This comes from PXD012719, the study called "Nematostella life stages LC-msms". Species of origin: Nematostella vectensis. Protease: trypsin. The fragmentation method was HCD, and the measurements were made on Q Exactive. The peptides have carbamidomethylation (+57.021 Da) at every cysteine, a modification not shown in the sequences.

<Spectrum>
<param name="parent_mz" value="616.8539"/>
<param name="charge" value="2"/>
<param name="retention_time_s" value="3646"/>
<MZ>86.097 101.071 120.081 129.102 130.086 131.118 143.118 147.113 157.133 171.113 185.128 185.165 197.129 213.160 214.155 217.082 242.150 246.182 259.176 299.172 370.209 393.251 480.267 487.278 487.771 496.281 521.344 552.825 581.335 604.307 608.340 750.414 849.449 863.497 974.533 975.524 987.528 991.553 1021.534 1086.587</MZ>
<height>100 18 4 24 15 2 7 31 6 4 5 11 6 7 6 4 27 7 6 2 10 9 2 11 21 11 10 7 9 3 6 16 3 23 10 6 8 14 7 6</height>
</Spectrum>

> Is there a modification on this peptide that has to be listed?
No modification to report.

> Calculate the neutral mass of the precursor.
Result 1231.693 Da; calc: (m/z − 1.00728) × 2.

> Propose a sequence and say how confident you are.
AGIQLNDKFVK
Confidence: very high

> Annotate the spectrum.
- imm. L/I, 86.097
- y1, 147.113
- b3, 242.150
- y1-H2O, 129.102
- y7, 863.497
- y8-NH3 2+, 487.771
- a2, 101.071
- y6, 750.414
- y1-NH3, 130.086
- y8, 991.553
- y8-H2O 2+, 487.278
- y8 2+, 496.281
- y8-NH3, 974.533
- b4, 370.209
- y4, 521.344
- y10 2+, 581.335
- y3, 393.251
- b9, 987.528
- y2, 246.182
- int. GI-CO, 143.118
- y9 2+, 552.825
- b10, 1086.587
- a3, 214.155
- prec-NH3 2+, 608.340
- imm. F, 120.081
- int. GI, 171.113
- int. GIQ, 299.172

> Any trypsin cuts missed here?
The number of missed sites is 1: after K8.

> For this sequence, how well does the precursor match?
Error +0.6 ppm vs. calculated m/z 616.8535.